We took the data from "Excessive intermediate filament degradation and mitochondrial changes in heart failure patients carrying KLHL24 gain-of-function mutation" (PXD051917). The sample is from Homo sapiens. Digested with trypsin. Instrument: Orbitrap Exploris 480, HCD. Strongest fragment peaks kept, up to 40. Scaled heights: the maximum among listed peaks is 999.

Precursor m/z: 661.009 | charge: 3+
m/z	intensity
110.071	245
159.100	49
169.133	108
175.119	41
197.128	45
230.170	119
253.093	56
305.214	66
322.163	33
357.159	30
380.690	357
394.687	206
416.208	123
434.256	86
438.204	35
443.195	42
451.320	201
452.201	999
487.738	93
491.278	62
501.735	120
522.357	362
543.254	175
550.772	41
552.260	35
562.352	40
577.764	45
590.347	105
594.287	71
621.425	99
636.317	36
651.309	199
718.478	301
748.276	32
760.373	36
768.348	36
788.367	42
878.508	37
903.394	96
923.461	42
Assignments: 451.320 y1, 522.357 y2, 621.425 y3, 718.478 y4, 878.508 y5, 434.256 b1, 594.287 b2, 651.309 b3, 788.367 b4, 394.687 b4++, 903.394 b5, 452.201 b5++, 501.735 b6++, 552.260 b7++, 443.195 b5-H2O++, 543.254 b7-H2O++, 760.373 a4, 169.133 internal-PV-CO, 197.128 internal-PV, 253.093 internal-HD, 357.159 internal-C(cam)PV, 110.071 Imm-H, 305.214 tag ion
Assignment: (tmtpro)-EC(cam)GHDVTC(cam)PVAK(tmtpro)
Est. probability: 99%
Alternative assignments: n/a
Mods: a TMTpro tag on the N-terminus, carbamidomethylation on C2, carbamidomethylation on C8 and a TMTpro tag on K12
Formula: C71[13C]14H139N19[15N]4O26S2
Backbone bonds with an ion: 11 of 11
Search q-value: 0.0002
Organism: Homo sapiens
Measured neutral mass: 1980.005 Da